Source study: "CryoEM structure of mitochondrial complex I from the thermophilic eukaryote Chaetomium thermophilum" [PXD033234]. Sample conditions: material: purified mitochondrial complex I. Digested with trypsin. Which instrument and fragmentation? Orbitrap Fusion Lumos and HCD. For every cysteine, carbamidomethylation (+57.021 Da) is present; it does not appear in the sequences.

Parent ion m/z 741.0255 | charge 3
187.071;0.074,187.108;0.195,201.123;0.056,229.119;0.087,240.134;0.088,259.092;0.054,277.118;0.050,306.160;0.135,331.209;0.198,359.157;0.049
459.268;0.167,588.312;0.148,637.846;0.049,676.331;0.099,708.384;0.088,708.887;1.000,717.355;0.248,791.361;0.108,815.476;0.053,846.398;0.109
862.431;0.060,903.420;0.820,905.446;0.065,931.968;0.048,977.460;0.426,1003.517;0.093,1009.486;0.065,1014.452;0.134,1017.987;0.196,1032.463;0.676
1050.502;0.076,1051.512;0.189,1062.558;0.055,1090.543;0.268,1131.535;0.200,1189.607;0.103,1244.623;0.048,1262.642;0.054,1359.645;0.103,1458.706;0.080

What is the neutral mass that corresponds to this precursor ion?
Result 2220.055 Da; calc: (m/z − 1.00728) × 3.

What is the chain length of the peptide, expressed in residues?
Number of residues: 20.

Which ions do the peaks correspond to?
* 903.420 = y8
* 1032.463 = y9
* 977.460 = b9
* 1090.543 = b10
* 717.355 = y6
* 1131.535 = y10
* 331.209 = y3
* 1017.987 = y18²⁺
* 187.108 = b2
* 459.268 = y4
* 588.312 = y5
* 1014.452 = y9-H2O
* 846.398 = y7
* 1189.607 = b11
* 1359.645 = y12
* 229.119 = DI internal
* 1458.706 = y13
* 187.071 = EG internal
* 862.431 = b8
* 201.123 = DI-CO internal
* 259.092 = EE internal
* 277.118 = FE internal
* 359.157 = b4
* 1244.623 = y11
* 931.968 = y16²⁺

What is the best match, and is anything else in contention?
SVGDFEKVDIVEGEEEQGVR [99%]